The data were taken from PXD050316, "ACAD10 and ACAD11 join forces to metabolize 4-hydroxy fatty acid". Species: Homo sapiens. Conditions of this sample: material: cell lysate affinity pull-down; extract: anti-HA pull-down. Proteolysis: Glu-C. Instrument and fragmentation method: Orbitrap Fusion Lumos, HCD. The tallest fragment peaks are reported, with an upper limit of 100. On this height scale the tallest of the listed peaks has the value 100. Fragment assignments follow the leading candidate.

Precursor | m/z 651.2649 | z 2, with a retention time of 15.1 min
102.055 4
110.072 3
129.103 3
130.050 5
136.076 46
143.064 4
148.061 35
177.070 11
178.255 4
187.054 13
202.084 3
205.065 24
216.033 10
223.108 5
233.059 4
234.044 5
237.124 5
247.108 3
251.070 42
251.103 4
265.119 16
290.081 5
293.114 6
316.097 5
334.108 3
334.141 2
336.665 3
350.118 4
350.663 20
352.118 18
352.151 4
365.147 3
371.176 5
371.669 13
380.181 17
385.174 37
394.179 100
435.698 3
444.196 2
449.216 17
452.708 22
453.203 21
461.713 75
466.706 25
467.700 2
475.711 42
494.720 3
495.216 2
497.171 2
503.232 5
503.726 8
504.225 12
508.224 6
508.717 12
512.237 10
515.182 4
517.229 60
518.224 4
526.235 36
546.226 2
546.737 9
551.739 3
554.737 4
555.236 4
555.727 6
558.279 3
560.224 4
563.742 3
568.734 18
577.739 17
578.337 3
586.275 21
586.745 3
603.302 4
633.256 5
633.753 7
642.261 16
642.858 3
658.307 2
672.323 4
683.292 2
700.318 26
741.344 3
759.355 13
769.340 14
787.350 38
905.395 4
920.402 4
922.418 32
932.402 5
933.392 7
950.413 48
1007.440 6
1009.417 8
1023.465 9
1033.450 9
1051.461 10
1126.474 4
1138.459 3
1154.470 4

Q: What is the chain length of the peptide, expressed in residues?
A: The peptide has 10 residues.

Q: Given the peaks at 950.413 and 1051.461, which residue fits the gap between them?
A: The separation is 101.048, consistent with threonine (T) at residue mass 101.048.

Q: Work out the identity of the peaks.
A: b6++ = 394.18 | b8-H2O++ = 517.23 | b7 = 950.41 | imm Y = 136.08 | b7++ = 475.71 | y2 = 251.07 | b6 = 787.35 | b6-H2O++ = 385.17 | b8++ = 526.24 | y1 = 148.06 | a7 = 922.42 | b5 = 700.32 | b7-H2O++ = 466.71 | int TC = 205.07 | b4 = 586.28 | b5++ = 350.66 | b9-H2O++ = 568.73 | y3 = 352.12 | b3 = 449.22 | b9++ = 577.74 | a2 = 265.12 | parent-H2O++ = 642.26 | b6-H2O = 769.34 | int TC-H2O = 187.05 | a6 = 759.36 | int TC-CO = 177.07 | b8 = 1051.46 | b8-H2O = 1033.45 | a8 = 1023.47 | y8 = 1009.42 | b7-NH3 = 933.39 | b2 = 293.11 | b7-H2O = 932.40 | int SY-CO = 223.11 | y1-H2O = 130.05 | y2-H2O = 233.06 | imm E = 102.06 | b9 = 1154.47 | int SY = 251.10 | a5 = 672.32 | a9 = 1126.47 | int SYT = 352.15 | y4 = 515.18 | y3-H2O = 334.11 | int NSY = 365.15 | a4 = 558.28 | y9 = 1138.46 | int NS = 202.08 | imm H = 110.07 | y4-H2O = 497.17 | b5-NH3 = 683.29 | int SYT-H2O = 334.14

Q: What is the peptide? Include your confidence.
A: YERHNSYTCE
Confidence in the match: confident

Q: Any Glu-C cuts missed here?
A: Uncut after E2; total 1.

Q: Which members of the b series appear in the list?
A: b2, b3, b4, b5, b6, b7, b8 and b9.

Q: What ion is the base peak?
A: The peak at m/z 394.179 belongs to b6++, i.e. the first 6 residues (YERHNS), charge 2+.